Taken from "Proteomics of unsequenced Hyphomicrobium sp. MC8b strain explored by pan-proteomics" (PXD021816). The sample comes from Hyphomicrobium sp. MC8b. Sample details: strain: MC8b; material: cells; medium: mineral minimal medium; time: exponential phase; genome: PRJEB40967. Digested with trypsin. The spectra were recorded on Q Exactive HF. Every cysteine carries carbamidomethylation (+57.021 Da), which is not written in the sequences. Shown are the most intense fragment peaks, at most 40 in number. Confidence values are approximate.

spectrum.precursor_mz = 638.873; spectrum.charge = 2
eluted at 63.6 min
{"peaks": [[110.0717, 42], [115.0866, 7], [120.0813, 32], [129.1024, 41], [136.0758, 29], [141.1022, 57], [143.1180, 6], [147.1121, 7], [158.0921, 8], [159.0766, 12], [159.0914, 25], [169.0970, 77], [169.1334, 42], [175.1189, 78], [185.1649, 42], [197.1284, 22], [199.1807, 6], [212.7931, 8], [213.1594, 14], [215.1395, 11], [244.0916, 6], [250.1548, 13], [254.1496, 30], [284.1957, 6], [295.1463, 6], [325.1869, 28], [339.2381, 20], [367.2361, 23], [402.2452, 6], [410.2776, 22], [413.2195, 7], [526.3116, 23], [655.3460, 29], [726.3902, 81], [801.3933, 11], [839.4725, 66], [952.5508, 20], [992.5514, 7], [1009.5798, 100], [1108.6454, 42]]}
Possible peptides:
- APVGLLAELTHR (confidence 0.99)
PTMs: none
Chemical formula: C57H97N17O16
Calculated monoisotopic mass: 1275.7299 Da
Order not fixed by the main ion series: A1-P2, T10-H11
Ions assigned:
ion	m/z
H immonium	110.07
a(2)	141.10
y(1)-NH3	158.09
b(2)	169.10
PV-CO internal	169.13
y(1)	175.12
PV internal	197.13
LT internal	215.14
b(3)-H2O	250.15
PVG internal	254.15
GLL internal	284.20
y(2)-NH3	295.15
b(4)	325.19
PVGL internal	367.24
y(3)	413.22
y(4)	526.31
y(5)	655.35
y(6)	726.39
y(7)	839.47
y(8)	952.55
y(9)-NH3	992.55
y(9)	1009.58
y(10)	1108.65